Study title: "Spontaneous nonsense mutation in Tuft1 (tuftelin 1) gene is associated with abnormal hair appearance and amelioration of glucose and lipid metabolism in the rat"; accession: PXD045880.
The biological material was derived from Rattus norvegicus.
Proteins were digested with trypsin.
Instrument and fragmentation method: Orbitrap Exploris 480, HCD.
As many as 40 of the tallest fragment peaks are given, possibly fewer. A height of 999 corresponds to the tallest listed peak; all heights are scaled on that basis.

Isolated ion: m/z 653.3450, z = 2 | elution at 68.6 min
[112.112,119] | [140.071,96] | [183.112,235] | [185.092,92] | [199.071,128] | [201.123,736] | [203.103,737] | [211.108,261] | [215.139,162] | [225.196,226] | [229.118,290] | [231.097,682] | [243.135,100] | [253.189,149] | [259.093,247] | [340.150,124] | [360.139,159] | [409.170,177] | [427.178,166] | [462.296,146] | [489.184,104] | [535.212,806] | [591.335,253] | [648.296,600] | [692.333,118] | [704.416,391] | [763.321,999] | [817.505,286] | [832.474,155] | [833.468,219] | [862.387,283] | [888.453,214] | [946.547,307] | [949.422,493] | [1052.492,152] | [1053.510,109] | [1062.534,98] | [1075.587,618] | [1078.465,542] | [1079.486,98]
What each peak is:
ion	m/z
a2	203.103
b2	231.097
b3	360.139
y4	462.296
b4	489.184
y5	591.335
y6	704.416
y7	817.505
y8	946.547
y9	1075.587
Peptide: TEEELLETTLK
ID confidence: 99%
Also possible: none
PTMs: none; Calculated monoisotopic mass: 1304.6711 Da; Share of listed intensity explained: 31%; Bond coverage: 6 of 10; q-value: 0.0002; Measured neutral mass: 1304.675 Da
Further peaks fit a co-eluting peptide: EVESVDLPNC(+45.99)R (2+), giving b2 229.118, y4 535.212, y5 648.296, y6 763.321, y7 862.387, y8 949.422, y9 1078.465